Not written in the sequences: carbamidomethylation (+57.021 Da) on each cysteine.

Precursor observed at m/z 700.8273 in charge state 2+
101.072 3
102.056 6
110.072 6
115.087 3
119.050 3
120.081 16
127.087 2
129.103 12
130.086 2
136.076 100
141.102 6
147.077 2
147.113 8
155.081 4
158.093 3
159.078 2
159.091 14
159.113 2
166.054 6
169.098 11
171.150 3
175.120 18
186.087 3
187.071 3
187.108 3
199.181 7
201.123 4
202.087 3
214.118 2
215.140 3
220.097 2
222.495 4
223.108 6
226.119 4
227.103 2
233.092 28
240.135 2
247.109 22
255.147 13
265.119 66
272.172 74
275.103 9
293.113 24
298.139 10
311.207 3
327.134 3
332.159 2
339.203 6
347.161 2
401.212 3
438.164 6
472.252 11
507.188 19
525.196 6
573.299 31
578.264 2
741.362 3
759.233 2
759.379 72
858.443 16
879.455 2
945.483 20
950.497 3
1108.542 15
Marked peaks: y1 +R (175.120), y2 +P (272.172), y3 +E (401.212), y4 +A (472.252), y5 +T (573.299), y6 +W (759.379), y7 +V (858.443), y8 +S (945.483), y9 +Y (1108.542), b2 +EY (293.113), y1-NH3 (158.093), y2-NH3 (255.147), y6-H2O (741.362), b2-H2O (275.103), b3-H2O (438.164), b4-H2O (525.196), a1 (102.056), a2 (265.119), SV-CO internal (159.113), SV-H2O internal (169.098), SV internal (187.108), EP internal (227.103), AEP internal (298.139), YY internal (327.134), imm(Y) (136.076), imm(W) (159.091)
Likeliest peptide: EYYSVWTAEPR
Confidence: 99%
Next best: n/a
Mods: none | Elemental formula: C65H89N15O20 | Calculated monoisotopic mass: 1399.6408 Da | Mass error: -0.6 ppm | Explained intensity: 72% | Bonds covered: 9 of 10 | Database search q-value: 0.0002 | Protein: Trehalase (SMACR_04377, A0A8S8ZK28) | Residues: 377-387 | Organism: Sordaria macrospora | Measured neutral mass: 1399.640 Da | Order not fixed by the main ion series: E1-Y2

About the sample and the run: The biological source of the sample is Sordaria macrospora. Mycelium grown 3 days in BMM, biotin pulse; lysis, Strep-Tactin affinity capture of biotinylated proteins, SDS-PAGE, in-gel trypsin digestion, C18 StageTips; nanoLC C18 on Q Exactive HF, data-dependent top10 HCD; MaxQuant LFQ. Conditions of this sample: material: mycelium, biotin affinity-enriched proteins; medium: Biomalt maize medium. Proteolysis was carried out with trypsin. Acquisition instrument: Q Exactive HF. Multiply charged fragments may be listed at their singly charged m/z, since the data were charge-deconvoluted.